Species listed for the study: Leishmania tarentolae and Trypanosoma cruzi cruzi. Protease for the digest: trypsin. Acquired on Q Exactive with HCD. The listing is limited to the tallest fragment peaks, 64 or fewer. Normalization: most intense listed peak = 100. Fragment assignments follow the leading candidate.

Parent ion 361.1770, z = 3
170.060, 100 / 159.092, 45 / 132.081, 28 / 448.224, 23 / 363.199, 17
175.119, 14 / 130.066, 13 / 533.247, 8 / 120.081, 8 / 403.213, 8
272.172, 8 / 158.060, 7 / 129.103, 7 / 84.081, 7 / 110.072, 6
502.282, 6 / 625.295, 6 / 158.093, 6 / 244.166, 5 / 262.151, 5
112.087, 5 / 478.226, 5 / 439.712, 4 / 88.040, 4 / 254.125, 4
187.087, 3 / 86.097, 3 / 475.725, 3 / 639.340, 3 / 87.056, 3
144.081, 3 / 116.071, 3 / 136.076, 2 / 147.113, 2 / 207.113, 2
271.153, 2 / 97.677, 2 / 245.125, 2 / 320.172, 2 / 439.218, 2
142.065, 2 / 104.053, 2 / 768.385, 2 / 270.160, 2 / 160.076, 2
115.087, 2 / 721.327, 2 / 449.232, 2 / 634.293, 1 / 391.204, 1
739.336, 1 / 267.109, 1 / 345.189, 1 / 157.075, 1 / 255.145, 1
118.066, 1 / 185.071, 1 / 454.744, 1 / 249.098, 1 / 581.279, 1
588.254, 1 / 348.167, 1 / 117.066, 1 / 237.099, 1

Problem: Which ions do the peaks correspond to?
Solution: {"y1": 175.119, "y2": 262.151, "y3": 363.199, "y4": 478.226, "y5": 625.295, "y6²⁺": 391.204, "y7²⁺": 448.224, "y1-NH3": 158.093, "y2-NH3": 245.125, "y3-H2O": 345.189, "y7-NH3²⁺": 439.712, "b3-H2O": 439.218, "internal NRFD": 533.247, "Imm-N": 87.056, "Imm-D": 88.040, "Imm-R-NH3": 112.087, "Imm-F": 120.081, "Imm-W": 159.092}

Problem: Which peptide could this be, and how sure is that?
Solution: WNRFDTSR, 99%
Probable co-eluting peptide: WKEHVMPR [z=3] - y2 272.172, y3 403.213, y4 502.282, y5 639.340, y6 768.385